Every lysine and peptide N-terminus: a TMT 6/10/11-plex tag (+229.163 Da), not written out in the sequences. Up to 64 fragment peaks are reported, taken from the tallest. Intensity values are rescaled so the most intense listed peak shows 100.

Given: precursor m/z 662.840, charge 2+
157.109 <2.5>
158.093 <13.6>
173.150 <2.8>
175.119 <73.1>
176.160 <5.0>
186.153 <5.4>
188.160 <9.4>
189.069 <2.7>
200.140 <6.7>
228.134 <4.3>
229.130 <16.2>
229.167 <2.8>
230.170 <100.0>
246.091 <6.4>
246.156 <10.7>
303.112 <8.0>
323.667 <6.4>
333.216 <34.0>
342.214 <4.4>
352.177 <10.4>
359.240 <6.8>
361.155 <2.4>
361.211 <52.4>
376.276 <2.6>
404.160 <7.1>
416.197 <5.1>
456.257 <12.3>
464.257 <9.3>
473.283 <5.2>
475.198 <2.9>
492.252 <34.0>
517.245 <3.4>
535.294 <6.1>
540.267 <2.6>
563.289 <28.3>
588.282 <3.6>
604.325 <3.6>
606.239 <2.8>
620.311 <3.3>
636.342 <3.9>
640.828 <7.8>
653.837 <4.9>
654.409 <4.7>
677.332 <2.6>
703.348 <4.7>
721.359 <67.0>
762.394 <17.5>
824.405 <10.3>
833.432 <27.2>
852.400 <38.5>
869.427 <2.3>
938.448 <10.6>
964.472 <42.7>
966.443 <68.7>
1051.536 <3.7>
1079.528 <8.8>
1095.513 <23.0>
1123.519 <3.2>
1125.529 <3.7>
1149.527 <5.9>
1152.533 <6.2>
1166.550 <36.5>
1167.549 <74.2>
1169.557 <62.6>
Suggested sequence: MMATGMNIAR
How sure: 99%
Lower-ranked matches: none close
Modifications: only the fixed ones; Chemical formula: C51[13C]4H98N15[15N]O15S3; Explained intensity: 72%; Bond coverage: 8 of 9; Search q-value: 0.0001; Taxon: Drosophila melanogaster; Measured neutral mass: 1323.665 Da; Order not shown by the fragments: T4-G5
Peak identities: {"175.12": "y1", "246.16": "y2", "359.24": "y3", "473.28": "y4", "604.33": "y5", "762.39": "y7", "833.43": "y8", "964.47": "y9", "361.21": "b1", "492.25": "b2", "563.29": "b3", "721.36": "b5", "852.40": "b6", "966.44": "b7", "1079.53": "b8", "157.11": "y1-H2O", "158.09": "y1-NH3", "229.13": "y2-NH3", "342.21": "y3-NH3", "456.26": "y4-NH3", "703.35": "b5-H2O", "333.22": "a1", "464.26": "a2", "535.29": "a3", "824.41": "a6", "938.45": "a7", "1051.54": "a8", "653.84": "parent-H2O++", "189.07": "int(GM)", "200.14": "int(NI-CO)", "228.13": "int(NI)", "246.09": "int(MN)", "303.11": "int(GMN)", "361.16": "int(MATG)", "404.16": "int(TGMN)", "416.20": "int(GMNI)", "230.17": "whole tag"}

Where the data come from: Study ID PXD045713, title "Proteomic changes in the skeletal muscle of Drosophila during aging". Origin (species): Drosophila melanogaster. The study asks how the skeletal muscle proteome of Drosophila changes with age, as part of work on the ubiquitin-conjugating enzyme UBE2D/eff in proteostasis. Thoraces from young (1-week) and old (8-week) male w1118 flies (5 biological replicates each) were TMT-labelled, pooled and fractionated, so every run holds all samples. Sample details: run type: fraction series; strain: w1118; material: thorax (skeletal muscle), male; mixed conditions: age 1 week and 8 weeks; fraction: 6. The digesting enzyme was trypsin. Acquisition details: instrument Orbitrap Fusion, fragmentation HCD.